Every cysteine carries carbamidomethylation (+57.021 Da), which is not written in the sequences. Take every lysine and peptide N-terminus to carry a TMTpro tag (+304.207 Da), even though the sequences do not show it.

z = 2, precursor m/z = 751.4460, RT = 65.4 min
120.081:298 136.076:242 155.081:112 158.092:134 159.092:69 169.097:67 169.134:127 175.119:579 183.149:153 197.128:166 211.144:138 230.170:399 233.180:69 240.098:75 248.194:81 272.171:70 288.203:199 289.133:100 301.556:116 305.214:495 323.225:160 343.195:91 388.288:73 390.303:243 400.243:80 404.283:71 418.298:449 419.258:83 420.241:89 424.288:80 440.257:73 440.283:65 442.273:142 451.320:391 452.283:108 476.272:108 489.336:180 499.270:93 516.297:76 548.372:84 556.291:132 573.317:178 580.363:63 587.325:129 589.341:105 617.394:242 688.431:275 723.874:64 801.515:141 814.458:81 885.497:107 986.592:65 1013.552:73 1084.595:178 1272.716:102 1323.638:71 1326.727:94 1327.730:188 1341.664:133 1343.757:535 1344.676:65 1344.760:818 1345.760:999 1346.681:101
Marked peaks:
- 175.119: y1+
- 516.297: y4+
- 573.317: y5+
- 814.458: y7+
- 885.497: y8+
- 1013.552: y9+
- 1084.595: y10+
- 418.298: b1+
- 489.336: b2+
- 617.394: b3+
- 688.431: b4+
- 801.515: b5+
- 986.592: b7+
- 158.092: y1-NH3+
- 289.133: y2-NH3+
- 499.270: y4-NH3+
- 556.291: y5-NH3+
- 390.303: a1+
- 305.214: tag ion
Likeliest peptide: LAQALQGPLMR
Posterior probability: 0.99
Share of listed intensity explained: 34%; Backbone bonds with an ion: 8 of 10; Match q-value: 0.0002; Protein match: Malonyl-CoA decarboxylase, mitochondrial (Mlycd, Q920F5); Protein's organism: Rattus norvegicus; Measured neutral mass: 1500.877 Da; Order not shown by the fragments: P8-M10

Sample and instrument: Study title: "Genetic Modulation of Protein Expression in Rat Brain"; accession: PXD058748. Organism of origin: Rattus norvegicus. Recorded for this sample: material: whole brain. The protein sample was treated with trypsin for digestion. These are HCD spectra acquired on Orbitrap Fusion.